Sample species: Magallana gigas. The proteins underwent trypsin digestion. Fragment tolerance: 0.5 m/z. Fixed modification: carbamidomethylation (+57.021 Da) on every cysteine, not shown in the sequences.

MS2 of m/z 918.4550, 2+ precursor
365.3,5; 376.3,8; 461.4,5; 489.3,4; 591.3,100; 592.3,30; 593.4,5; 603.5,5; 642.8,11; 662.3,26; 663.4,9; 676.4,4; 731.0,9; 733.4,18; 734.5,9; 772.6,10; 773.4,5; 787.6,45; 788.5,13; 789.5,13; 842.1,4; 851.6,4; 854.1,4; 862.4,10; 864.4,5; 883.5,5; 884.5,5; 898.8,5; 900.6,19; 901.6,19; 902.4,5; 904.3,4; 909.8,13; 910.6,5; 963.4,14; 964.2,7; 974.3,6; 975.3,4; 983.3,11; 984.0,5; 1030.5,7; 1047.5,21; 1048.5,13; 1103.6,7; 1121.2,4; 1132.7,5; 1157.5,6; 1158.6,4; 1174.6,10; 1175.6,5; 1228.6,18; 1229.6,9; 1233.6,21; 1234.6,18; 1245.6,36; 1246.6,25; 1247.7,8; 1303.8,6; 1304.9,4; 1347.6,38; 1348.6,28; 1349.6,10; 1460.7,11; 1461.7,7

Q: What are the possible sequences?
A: YVLINWQGEAAPESMK, very strong, 99%

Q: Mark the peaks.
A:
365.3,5 [y3]; 376.3,8 [b3]; 461.4,5 [a4]; 489.3,4 [b4]; 591.3,100 [y5]; 592.3,30 [y5 iso1]; 593.4,5 [unknown]; 603.5,5 [b5]; 642.8,11 [unknown]; 662.3,26 [y6]; 663.4,9 [y6 iso1]; 676.4,4 [unknown]; 731.0,9 [y13++]; 733.4,18 [y7]; 734.5,9 [y7 iso1]; 772.6,10 [b6-NH3]; 773.4,5 [b6-NH3 iso1]; 787.6,45 [y14++]; 788.5,13 [unknown]; 789.5,13 [unknown]; 842.1,4 [unknown]; 851.6,4 [unknown]; 854.1,4 [unknown]; 862.4,10 [y8]; 864.4,5 [unknown]; 883.5,5 [unknown]; 884.5,5 [unknown]; 898.8,5 [unknown]; 900.6,19 [b7-NH3]; 901.6,19 [unknown]; 902.4,5 [unknown]; 904.3,4 [unknown]; 909.8,13 [prec-H2O++]; 910.6,5 [unknown]; 963.4,14 [unknown]; 964.2,7 [unknown]; 974.3,6 [unknown]; 975.3,4 [unknown]; 983.3,11 [unknown]; 984.0,5 [unknown]; 1030.5,7 [y10-NH3]; 1047.5,21 [y10]; 1048.5,13 [y10 iso1]; 1103.6,7 [b9]; 1121.2,4 [unknown]; 1132.7,5 [unknown]; 1157.5,6 [b10-NH3]; 1158.6,4 [b10-NH3 iso1]; 1174.6,10 [b10]; 1175.6,5 [b10 iso1]; 1228.6,18 [b11-NH3]; 1229.6,9 [b11-NH3 iso1]; 1233.6,21 [y11]; 1234.6,18 [y11 iso1]; 1245.6,36 [b11]; 1246.6,25 [b11 iso1]; 1247.7,8 [unknown]; 1303.8,6 [unknown]; 1304.9,4 [unknown]; 1347.6,38 [y12]; 1348.6,28 [y12 iso1]; 1349.6,10 [unknown]; 1460.7,11 [y13]; 1461.7,7 [y13 iso1]

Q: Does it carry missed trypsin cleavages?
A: Count: 0.

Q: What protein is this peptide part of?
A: Coactosin-like protein (CGI_10006952, K1R3G2), residues 79 to 94 (not unique: other genes encoding it, 1).

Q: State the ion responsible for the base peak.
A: m/z 591.3 is labelled y5, which refers to the last 5 residues (PESMK), charge 1+.